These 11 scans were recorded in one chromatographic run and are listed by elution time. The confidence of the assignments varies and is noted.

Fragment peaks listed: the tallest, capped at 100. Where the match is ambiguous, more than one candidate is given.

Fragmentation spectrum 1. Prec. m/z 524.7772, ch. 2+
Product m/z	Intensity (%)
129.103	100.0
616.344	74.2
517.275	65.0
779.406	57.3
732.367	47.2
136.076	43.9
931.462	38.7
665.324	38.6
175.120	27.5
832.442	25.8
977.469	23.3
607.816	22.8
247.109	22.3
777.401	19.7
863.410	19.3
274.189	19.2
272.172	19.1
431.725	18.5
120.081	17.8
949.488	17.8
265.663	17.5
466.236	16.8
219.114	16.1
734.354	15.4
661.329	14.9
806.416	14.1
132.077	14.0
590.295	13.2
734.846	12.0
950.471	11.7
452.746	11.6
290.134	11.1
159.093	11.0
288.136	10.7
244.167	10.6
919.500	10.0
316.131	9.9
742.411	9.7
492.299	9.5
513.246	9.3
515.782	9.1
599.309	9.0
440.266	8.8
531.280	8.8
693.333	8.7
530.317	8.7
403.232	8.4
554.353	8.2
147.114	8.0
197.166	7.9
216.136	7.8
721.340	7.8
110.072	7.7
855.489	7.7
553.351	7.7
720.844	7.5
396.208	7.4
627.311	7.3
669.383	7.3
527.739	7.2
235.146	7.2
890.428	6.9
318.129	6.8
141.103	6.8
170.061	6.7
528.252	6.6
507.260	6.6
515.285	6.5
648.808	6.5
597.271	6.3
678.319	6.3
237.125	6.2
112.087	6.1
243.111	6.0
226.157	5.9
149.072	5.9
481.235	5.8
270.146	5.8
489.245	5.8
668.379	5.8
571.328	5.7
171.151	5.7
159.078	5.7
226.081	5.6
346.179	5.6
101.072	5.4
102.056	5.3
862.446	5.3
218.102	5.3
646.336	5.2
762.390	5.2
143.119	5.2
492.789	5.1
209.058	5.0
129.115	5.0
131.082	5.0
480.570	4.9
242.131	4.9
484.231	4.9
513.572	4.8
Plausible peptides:
#1 VST(-h2o)YVNEVR: highly likely, 85%
#2 anything else: less likely, 15%
Formula: C46H73N13O15; Explained intensity: 30%; Cleavages seen: 7 of 8; Precursor neutral mass: 1047.540 Da
Marked peaks:
175.120 → y1+
274.189 → y2+
403.232 → y3+
517.275 → y4+
616.344 → y5+
779.406 → y6+
862.446 → y7+
431.725 → y7++
270.146 → b3+
931.462 → y8-H2O+
466.236 → y8-H2O++
346.179 → int T(-h2o)YV
102.056 → immonium E
112.087 → immonium R-NH3
129.115 → immonium R
136.076 → immonium Y

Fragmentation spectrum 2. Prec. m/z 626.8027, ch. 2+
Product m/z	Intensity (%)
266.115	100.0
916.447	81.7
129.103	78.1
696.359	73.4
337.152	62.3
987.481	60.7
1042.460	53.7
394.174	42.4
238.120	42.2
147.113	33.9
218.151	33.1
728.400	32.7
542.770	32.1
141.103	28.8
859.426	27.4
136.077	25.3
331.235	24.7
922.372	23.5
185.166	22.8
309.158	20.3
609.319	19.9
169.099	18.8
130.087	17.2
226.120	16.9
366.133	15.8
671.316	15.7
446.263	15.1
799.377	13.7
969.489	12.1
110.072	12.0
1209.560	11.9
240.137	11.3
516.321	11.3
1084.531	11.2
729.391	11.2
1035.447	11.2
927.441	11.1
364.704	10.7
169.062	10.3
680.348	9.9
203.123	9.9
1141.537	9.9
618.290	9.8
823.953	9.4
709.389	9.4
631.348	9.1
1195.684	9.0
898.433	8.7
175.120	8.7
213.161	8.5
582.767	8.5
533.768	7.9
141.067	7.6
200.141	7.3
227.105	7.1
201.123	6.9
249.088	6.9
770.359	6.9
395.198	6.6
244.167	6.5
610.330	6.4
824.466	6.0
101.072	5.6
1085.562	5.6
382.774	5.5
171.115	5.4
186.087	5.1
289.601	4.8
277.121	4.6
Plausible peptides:
#1 AN(-nh3)PAGYSYDLAK: more likely than not, 75%
#2 anything else: less likely, 25%
Precursor neutral mass: 1251.591 Da
Marked peaks:
147.113 → y1+
218.151 → y2+
331.235 → y3+
446.263 → y4+
696.359 → y6+
859.426 → y7+
916.447 → y8+
987.481 → y9+
1084.531 → y10+
542.770 → y10++
169.062 → b2+
266.115 → b3+
337.152 → b4+
394.174 → b5+
922.372 → b9+
1035.447 → b10+
129.103 → y1-H2O+
130.087 → y1-NH3+
200.141 → y2-H2O+
201.123 → y2-NH3+
898.433 → y8-H2O+
533.768 → y10-H2O++
582.767 → y11-NH3++
249.088 → b3-NH3+
141.067 → a2+
238.120 → a3+
309.158 → a4+
618.290 → precursor-NH3++
141.103 → int PA-CO
169.099 → int PA
226.120 → int PAG
366.133 → int SYD
136.077 → immonium Y

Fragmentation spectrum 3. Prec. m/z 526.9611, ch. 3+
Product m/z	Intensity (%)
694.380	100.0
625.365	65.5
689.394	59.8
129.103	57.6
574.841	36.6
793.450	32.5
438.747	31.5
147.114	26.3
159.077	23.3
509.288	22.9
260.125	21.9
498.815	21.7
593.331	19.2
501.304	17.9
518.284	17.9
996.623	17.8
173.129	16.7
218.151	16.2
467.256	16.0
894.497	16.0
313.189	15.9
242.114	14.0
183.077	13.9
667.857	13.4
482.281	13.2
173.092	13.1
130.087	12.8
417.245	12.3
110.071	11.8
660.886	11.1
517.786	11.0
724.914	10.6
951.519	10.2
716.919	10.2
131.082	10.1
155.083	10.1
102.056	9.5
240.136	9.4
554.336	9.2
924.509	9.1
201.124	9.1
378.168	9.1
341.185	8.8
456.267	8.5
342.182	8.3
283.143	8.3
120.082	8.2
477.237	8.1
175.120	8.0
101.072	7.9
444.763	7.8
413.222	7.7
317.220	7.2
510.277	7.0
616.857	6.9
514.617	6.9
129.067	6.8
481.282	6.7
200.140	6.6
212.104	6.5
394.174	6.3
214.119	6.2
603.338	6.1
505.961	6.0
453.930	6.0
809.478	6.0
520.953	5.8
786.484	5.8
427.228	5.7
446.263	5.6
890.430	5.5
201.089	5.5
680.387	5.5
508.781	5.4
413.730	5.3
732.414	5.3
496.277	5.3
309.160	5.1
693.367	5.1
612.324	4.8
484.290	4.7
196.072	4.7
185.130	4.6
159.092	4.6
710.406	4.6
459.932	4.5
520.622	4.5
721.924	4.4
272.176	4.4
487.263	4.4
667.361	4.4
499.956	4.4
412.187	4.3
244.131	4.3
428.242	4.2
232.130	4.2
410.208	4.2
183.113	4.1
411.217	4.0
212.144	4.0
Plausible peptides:
#1 EAGATFLRGGAFKPR with an M+1 precursor: almost certain, 99%
Formula: C71H112N22O19; Explained intensity: 26%; Cleavages seen: 10 of 14; Precursor neutral mass: 1577.861 Da (M+1 peak)
Marked peaks:
175.120 → y1+
272.176 → y2+
732.414 → y7+
444.763 → y8++
501.304 → y9++
574.841 → y10++
625.365 → y11++
660.886 → y12++
689.394 → y13++
459.932 → y13+++
724.914 → y14++
201.089 → b2+
616.857 → y11-NH3++
680.387 → y13-H2O++
183.077 → b2-H2O+
412.187 → b5-H2O+
693.367 → b14-H2O++
102.056 → a1+
173.092 → a2+
520.622 → precursor-H2O+++
520.953 → precursor-NH3+++
120.082 → immonium F

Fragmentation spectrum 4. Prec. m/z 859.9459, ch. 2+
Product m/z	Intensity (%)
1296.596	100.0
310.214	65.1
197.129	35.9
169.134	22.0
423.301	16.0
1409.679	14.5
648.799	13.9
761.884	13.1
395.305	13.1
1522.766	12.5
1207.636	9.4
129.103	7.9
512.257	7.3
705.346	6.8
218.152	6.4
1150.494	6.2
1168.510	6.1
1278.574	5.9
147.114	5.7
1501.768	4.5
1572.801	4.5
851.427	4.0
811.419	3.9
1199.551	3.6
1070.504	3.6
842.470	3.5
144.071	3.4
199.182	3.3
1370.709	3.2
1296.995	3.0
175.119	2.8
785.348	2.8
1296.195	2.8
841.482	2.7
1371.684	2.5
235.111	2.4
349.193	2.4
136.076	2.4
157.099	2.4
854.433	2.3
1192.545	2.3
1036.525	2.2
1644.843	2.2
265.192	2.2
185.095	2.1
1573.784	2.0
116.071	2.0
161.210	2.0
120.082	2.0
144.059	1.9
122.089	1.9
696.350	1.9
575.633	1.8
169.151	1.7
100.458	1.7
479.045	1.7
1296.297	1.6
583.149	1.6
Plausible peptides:
#1 PVLLPESERADYMAK: almost certain, 99%
Formula: C76H123N19O24S; Explained intensity: 84%; Cleavages seen: 11 of 14; Precursor neutral mass: 1717.877 Da; Peptide ends: one end was not made by the enzyme
Marked peaks:
147.114 → y1+
218.152 → y2+
349.193 → y3+
512.257 → y4+
854.433 → y7+
1070.504 → y9+
1199.551 → y10+
1296.596 → y11+
648.799 → y11++
1409.679 → y12+
705.346 → y12++
1522.766 → y13+
761.884 → y13++
811.419 → y14++
197.129 → b2+
310.214 → b3+
423.301 → b4+
1207.636 → b11+
1370.709 → b12+
1501.768 → b13+
1572.801 → b14+
129.103 → y1-H2O+
1278.574 → y11-H2O+
696.350 → y12-H2O++
169.134 → a2+
395.305 → a4+
851.427 → precursor-NH3++
136.076 → immonium Y

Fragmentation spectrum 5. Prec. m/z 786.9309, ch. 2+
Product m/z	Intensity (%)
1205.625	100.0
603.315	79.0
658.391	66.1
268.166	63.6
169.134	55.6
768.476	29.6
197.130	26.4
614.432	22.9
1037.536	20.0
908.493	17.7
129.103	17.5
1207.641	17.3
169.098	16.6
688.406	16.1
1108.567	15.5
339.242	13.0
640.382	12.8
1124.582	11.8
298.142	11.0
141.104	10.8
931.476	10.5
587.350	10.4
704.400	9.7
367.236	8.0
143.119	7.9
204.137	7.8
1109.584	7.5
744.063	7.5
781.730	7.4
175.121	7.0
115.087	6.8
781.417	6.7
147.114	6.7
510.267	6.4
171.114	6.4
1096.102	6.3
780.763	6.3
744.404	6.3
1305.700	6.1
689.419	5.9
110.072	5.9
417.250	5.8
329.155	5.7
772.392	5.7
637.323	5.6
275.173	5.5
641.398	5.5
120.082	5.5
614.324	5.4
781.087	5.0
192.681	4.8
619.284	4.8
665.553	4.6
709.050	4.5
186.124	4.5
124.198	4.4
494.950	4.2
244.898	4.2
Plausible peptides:
#1 GLPVPAEGYTGIAAAGK with an M+1 precursor: almost certain, 99%
Formula: C71H114N18O22; Explained intensity: 62%; Cleavages seen: 12 of 16; Precursor neutral mass: 1571.847 Da (M+1 peak)
Marked peaks:
147.114 → y1+
204.137 → y2+
275.173 → y3+
417.250 → y5+
587.350 → y7+
688.406 → y8+
908.493 → y10+
1037.536 → y11+
1108.567 → y12+
1205.625 → y13+
603.315 → y13++
171.114 → b2+
268.166 → b3+
367.236 → b4+
129.103 → y1-H2O+
186.124 → y2-H2O+
510.267 → y11-H2O++
143.119 → a2+
339.242 → a4+
141.104 → int PA-CO
169.098 → int PA
169.134 → int PV-CO
197.130 → int PV
298.142 → int PAE

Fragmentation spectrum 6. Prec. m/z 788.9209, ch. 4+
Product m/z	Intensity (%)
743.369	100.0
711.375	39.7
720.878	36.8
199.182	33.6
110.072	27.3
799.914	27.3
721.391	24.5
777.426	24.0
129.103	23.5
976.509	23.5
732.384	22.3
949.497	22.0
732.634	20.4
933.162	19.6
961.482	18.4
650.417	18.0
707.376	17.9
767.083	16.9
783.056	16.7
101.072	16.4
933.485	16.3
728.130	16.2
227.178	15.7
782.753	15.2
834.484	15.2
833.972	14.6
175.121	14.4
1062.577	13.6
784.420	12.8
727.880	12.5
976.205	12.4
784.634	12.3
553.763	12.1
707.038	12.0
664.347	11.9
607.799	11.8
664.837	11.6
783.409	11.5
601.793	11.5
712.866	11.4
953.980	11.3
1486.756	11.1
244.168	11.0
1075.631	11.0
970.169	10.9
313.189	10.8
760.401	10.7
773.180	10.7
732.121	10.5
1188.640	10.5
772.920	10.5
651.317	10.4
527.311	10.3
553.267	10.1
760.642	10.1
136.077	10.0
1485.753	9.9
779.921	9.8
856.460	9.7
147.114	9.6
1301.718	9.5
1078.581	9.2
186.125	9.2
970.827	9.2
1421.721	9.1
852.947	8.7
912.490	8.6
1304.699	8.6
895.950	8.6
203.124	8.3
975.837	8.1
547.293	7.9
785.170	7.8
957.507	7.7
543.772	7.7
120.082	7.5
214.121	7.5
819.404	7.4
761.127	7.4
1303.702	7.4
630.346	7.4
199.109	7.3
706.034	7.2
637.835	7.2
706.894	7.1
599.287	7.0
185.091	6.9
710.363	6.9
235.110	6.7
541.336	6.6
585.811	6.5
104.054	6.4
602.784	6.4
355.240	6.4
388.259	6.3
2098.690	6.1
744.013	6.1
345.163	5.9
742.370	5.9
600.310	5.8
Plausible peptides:
#1 LIQGGETKEYLAHLIPEGGYNAM(ox)PKLHR with an M+1 precursor: highly likely, 85%
#2 LIQGGETKEYLAHLIP(ox)EGGYNAMPKLHR with an M+1 precursor: less likely, 5%
Same sequence; the site is what is uncertain.
Formula: C141H223N39O41S; Explained intensity: 37%; Cleavages seen: 9 of 27; Precursor neutral mass: 3151.654 Da (M+1 peak)
Marked peaks, assuming the first:
175.121 → y1+
650.417 → y5+
1485.753 → y13+
743.369 → y13++
799.914 → y14++
856.460 → y15++
933.162 → y25+++
975.837 → y26+++
760.401 → y27++++
227.178 → b2+
355.240 → b3+
1303.702 → b12+
720.878 → b13++
777.426 → b14++
833.972 → b15++
711.375 → y13-CH4SO++
199.182 → a2+
784.420 → precursor-NH3++++
101.072 → immonium Q
104.054 → immonium M
110.072 → immonium H
136.077 → immonium Y
1304.699 → b12+ iso1
1486.756 → y13+ iso1

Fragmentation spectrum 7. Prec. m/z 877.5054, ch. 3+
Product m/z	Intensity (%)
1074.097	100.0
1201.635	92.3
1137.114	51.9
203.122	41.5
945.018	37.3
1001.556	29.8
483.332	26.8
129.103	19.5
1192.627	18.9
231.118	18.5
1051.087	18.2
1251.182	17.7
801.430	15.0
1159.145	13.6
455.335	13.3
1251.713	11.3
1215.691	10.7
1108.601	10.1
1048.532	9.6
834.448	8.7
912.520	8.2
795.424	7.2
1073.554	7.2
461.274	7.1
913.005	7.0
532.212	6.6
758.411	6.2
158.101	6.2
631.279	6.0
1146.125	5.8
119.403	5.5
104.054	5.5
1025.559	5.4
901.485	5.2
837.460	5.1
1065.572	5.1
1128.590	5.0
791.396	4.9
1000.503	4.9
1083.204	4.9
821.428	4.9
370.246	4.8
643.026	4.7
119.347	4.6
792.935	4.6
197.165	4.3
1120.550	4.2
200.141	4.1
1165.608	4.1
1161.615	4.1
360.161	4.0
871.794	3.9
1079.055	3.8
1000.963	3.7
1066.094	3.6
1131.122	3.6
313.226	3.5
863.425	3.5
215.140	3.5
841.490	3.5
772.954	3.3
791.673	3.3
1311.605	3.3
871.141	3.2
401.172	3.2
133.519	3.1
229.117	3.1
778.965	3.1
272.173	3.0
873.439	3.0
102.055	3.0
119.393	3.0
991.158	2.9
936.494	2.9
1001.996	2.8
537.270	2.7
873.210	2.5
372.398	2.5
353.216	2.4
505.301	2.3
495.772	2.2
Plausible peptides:
#1 KALGIPPEIRVPALTPLGYPNQER with an M+1 precursor: highly likely, 85%
#2 anything else: less likely, 15%
Formula: C120H197N33O33; Explained intensity: 28%; Cleavages seen: 8 of 23; Precursor neutral mass: 2629.494 Da (M+1 peak)
Marked peaks:
1073.554 → y9+
537.270 → y9++
912.520 → y16++
1025.559 → y18++
1074.097 → y19++
1159.145 → y21++
1215.691 → y22++
1251.182 → y23++
200.141 → b2+
313.226 → b3+
370.246 → b4+
483.332 → b5+
1065.572 → y19-NH3++
353.216 → b4-NH3+
455.335 → a5+
102.055 → immonium E

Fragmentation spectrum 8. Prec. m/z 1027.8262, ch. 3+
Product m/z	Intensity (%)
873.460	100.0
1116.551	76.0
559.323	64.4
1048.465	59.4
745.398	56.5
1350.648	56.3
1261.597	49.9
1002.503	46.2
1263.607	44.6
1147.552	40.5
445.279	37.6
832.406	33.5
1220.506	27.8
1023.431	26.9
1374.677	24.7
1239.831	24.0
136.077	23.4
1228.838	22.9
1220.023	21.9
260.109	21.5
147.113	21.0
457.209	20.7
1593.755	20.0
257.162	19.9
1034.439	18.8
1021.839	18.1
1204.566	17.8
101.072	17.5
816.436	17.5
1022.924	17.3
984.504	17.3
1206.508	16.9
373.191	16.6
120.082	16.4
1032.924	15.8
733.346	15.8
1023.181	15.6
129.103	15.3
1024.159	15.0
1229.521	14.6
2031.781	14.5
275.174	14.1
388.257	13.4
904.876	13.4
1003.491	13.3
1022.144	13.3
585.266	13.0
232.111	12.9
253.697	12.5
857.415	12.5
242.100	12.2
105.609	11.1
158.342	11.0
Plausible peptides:
#1 AT(-h2o)FKDGMVTDVGGINDQSFNEGAWNGLQK: about even, 50%
#2 ATFKD(-h2o)GMVTDVGGINDQSFNEGAWNGLQK: less likely, 30%
#3 anything else: less likely, 20%
Same sequence; the site is what is uncertain.
Precursor neutral mass: 3080.457 Da
Marked peaks, assuming the first:
147.113 → y1+
275.174 → y2+
388.257 → y3+
445.279 → y4+
559.323 → y5+
745.398 → y6+
816.436 → y7+
873.460 → y8+
1002.503 → y9+
1116.551 → y10+
1263.607 → y11+
1350.648 → y12+
1593.755 → y14+
733.346 → b7+
832.406 → b8+
1048.465 → b10+
1147.552 → b11+
1204.566 → b12+
1261.597 → b13+
1374.677 → b14+
129.103 → y1-H2O+
257.162 → y2-H2O+
984.504 → y9-H2O+
585.266 → b6-NH3+
857.415 → b17-H2O++
1022.144 → precursor-NH3+++
101.072 → immonium Q
120.082 → immonium F

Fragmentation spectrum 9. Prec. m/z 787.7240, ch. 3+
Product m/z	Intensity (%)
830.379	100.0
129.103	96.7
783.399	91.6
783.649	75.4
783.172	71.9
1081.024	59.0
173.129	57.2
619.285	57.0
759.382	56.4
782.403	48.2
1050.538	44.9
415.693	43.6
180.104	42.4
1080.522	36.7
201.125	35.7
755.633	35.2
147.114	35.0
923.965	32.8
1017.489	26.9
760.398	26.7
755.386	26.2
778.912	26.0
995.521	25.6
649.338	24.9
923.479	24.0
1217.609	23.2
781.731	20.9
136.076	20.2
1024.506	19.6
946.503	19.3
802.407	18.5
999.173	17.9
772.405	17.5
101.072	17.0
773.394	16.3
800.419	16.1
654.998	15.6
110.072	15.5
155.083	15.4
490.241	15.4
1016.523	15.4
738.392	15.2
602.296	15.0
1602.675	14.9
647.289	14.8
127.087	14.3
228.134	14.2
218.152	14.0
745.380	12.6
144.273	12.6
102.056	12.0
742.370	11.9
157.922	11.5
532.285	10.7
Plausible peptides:
#1 TVLDEFRELNLAEPNESNNR with an M+1 precursor: highly likely, 85%
#2 anything else: less likely, 15%
Formula: C99H158N30O37; Explained intensity: 28%; Cleavages seen: 5 of 19; Precursor neutral mass: 2360.150 Da (M+1 peak)
Marked peaks:
490.241 → y4+
619.285 → y5+
830.379 → y7+
415.693 → y7++
1080.522 → y18++
201.125 → b2+
1217.609 → b10+
173.129 → a2+
781.731 → precursor-NH3+++
102.056 → immonium E
1081.024 → y18++ iso1

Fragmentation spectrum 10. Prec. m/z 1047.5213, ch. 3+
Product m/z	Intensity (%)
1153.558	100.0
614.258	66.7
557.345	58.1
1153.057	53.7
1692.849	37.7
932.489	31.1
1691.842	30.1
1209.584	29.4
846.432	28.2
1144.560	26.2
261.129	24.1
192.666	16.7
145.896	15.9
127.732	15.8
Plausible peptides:
#1 IM(ox)NSLFLPGSWADPGSAAVNYPYDPNKAK with an M+1 precursor: about even, 60%
#2 anything else: about even, 40%
Precursor neutral mass: 3139.542 Da (M+1 peak)
Marked peaks:
557.345 → y5+
1209.584 → y10+
1691.842 → y16+
846.432 → y16++
1153.057 → y22++
261.129 → b2+
932.489 → b8+
1144.560 → y22-NH3++
614.258 → int PGSWAD
1153.558 → y22++ iso1
1692.849 → y16+ iso1

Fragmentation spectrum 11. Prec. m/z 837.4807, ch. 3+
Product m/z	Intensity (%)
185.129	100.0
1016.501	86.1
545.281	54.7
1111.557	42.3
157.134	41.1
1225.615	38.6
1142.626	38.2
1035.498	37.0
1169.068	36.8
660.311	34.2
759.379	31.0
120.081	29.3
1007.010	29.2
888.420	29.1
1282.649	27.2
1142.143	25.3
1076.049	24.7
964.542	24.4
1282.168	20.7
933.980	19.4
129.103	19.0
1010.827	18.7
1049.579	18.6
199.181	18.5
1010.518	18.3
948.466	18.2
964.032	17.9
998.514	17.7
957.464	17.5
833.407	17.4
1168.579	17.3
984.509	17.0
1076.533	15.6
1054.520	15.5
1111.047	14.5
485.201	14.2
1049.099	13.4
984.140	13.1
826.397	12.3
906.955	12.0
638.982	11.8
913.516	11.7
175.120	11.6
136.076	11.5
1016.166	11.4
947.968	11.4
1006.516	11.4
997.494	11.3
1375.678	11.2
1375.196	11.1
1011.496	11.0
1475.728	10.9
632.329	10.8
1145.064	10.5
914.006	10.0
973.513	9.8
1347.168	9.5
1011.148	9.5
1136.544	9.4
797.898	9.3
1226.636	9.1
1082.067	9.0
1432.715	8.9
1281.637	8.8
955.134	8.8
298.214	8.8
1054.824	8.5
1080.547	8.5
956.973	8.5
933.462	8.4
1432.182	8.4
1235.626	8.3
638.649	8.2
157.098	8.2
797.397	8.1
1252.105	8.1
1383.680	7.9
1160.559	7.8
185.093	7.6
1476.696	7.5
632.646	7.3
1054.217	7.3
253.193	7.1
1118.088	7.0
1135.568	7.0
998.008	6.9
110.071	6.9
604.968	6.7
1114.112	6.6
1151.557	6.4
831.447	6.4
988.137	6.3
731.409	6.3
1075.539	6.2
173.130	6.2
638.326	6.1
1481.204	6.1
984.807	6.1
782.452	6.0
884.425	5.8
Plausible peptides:
#1 IIGEGLTFDDVLLVPARSEVLPR with an M+1 precursor: about even, 50%
#2 anything else: about even, 50%
Precursor neutral mass: 2509.420 Da (M+1 peak)
Marked peaks:
175.120 → y1+
782.452 → y14++
913.516 → y16++
964.032 → y17++
1049.099 → y19++
1142.143 → y21++
831.447 → b8+
199.181 → a2+
120.081 → immonium F

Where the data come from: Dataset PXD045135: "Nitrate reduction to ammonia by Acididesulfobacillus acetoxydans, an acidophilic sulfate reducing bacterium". Species: Acididesulfobacillus acetoxydans. Recorded for this sample: strain: DSM 29876; material: cells; medium: anoxic basal medium with glycerol and yeast extract; time: mid-exponential phase; treatment: sulfate as electron acceptor (20 mM sulfate). The protein sample was treated with trypsin for digestion. Fragmentation: HCD; instrument: Orbitrap Exploris 480.